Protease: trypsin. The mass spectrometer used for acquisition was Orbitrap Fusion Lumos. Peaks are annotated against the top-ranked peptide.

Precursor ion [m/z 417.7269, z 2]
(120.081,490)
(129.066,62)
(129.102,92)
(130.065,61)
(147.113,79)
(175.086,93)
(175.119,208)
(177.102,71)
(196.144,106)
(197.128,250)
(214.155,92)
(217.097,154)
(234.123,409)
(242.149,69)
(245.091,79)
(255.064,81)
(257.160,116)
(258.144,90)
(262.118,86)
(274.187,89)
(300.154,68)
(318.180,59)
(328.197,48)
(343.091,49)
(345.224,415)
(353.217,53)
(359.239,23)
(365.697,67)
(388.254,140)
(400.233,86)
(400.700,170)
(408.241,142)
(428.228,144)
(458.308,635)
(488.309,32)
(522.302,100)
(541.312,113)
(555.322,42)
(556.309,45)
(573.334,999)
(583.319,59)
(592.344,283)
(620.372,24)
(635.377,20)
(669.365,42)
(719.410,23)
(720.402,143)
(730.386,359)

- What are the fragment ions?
  m/z 120.081: immonium F
m/z 175.119: y1
m/z 234.123: a2
m/z 245.091: b2-NH3
m/z 257.160: y2-NH3
m/z 262.118: b2
m/z 274.187: y2
m/z 300.154: DIA internal
m/z 328.197: y3-NH3
m/z 345.224: y3
m/z 458.308: y4
m/z 555.322: y5-H2O
m/z 556.309: y5-NH3
m/z 573.334: y5
m/z 720.402: y6

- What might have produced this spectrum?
  NFDIAVR (0.99)